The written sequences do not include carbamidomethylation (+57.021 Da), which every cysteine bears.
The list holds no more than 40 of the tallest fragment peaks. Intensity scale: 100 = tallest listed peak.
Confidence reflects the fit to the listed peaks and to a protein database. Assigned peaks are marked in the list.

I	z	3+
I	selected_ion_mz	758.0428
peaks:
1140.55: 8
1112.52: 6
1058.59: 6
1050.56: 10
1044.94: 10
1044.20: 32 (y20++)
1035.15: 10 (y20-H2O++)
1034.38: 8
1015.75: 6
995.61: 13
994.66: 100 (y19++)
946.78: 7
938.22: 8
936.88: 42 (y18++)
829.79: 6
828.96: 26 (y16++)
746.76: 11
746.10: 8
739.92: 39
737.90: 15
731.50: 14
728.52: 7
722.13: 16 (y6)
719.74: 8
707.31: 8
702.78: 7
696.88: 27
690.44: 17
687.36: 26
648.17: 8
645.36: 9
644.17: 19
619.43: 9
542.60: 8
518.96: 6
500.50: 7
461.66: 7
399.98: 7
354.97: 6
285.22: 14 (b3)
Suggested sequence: NAVDSEGGEITVAAVHSM[Oxidation]ELVK (very likely)
Modified residues: oxidation on M18; Chemical formula: C95H158N26O36S; Theoretical neutral mass: 2271.1053 Da; Precursor error: +0.6 ppm; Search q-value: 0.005; Species: Ceratopteris richardii; Neutral mass: 2271.107 Da; Stretches of unproven order: N1-A2, S5-E6, G7-H16, S17-K22

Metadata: Origin (species): Ceratopteris richardii. Sample details: run type: fraction series; material: frond extract; extract: native extract, size exclusion chromatography. Digestion of the proteins employed trypsin. The mass spectrometer used for acquisition was Orbitrap Fusion. Expect fragment mass errors of up to 0.5 m/z.